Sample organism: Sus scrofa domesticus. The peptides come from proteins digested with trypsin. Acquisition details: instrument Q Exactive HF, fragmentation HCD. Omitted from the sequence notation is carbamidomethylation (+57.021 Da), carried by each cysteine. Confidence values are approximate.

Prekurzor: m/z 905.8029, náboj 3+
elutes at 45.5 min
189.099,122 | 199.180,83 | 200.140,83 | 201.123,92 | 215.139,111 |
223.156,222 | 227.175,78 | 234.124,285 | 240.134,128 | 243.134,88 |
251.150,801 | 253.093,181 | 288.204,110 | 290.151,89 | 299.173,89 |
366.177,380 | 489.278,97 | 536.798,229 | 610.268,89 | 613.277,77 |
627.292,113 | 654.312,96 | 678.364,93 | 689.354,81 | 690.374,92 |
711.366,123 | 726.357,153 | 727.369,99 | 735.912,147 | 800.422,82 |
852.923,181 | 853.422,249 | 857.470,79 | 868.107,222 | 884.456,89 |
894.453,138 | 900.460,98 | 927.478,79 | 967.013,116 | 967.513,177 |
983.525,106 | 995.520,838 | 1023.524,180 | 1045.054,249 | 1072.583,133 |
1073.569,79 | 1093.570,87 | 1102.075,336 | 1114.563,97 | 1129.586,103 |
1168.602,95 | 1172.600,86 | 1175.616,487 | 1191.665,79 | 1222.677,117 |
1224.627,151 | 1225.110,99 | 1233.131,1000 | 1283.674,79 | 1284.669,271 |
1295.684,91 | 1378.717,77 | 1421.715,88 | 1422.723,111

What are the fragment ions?
489.28 is y4 | 689.35 is y6 +AE | 1072.58 is y9 +RNL | 536.80 is y9++ | 735.91 is y13++ | 800.42 is y14++ +E | 967.01 is y17++ +GYI | 995.52 is y18++ +G | 1045.05 is y19++ +V | 1102.08 is y20++ +N | 1175.62 is y21++ +F | 1233.13 is y22++ +D | 868.11 is y23+++ +H | 251.15 is b2 +LH | 366.18 is b3 +D | 627.29 is b5 +FN | 726.36 is b6 +V | 900.46 is b16++ | 1283.67 is y11-NH3 | 1093.57 is y20-NH3++ | 1224.63 is y22-NH3++ | 610.27 is b5-NH3 | 223.16 is a2 | 201.12 is int. IS | 215.14 is int. IE-CO | 243.13 is int. IE | 253.09 is int. HD | 299.17 is int. NLA | 967.51 is y17++ iso1

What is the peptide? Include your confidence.
- LHDFNVGGYIEAVLDRNLAENISR (secure, 99%)